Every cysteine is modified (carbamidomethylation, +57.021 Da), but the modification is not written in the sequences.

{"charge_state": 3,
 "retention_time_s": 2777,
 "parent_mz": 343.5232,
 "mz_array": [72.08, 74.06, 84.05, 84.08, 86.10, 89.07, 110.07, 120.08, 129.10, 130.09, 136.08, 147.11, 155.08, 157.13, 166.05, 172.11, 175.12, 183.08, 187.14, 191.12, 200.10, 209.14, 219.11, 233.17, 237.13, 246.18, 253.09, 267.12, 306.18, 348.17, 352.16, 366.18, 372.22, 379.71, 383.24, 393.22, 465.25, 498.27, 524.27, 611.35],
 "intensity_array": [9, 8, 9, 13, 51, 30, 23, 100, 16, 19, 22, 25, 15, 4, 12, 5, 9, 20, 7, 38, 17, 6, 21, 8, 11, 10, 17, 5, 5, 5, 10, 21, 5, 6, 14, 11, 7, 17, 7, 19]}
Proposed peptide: AQAFLN(+0.98)HVK (99%)
Calculated monoisotopic mass: 1027.5451 Da; Error: +2.6 ppm; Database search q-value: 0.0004; Observed mass: 1027.548 Da; Residues the ladder does not order: A1-Q2
Fragment matches: 147.11: y1, 74.06: y1++, 246.18: y2, 383.24: y3, 498.27: y4, 611.35: y5, 306.18: y5++, 379.71: y6++, 200.10: b2, 129.10: y1-H2O, 130.09: y1-NH3, 183.08: b2-NH3, 172.11: a2, 191.12: internal AF-CO, 209.14: internal HV-CO, 219.11: internal AF, 237.13: internal HV, 253.09: internal N(+0.98)H, 352.16: internal N(+0.98)HV, 366.18: internal LN(+0.98)H, 465.25: internal LN(+0.98)HV, 72.08: immonium V, 84.05: immonium Q-NH3, 84.08: immonium K-NH3, 86.10: immonium L/I, 110.07: immonium H, 120.08: immonium F

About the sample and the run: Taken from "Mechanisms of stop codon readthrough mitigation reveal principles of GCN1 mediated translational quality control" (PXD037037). Species listed for the study: Caenorhabditis elegans and Homo sapiens. The peptides result from digestion with trypsin. Setup: Q Exactive HF, HCD.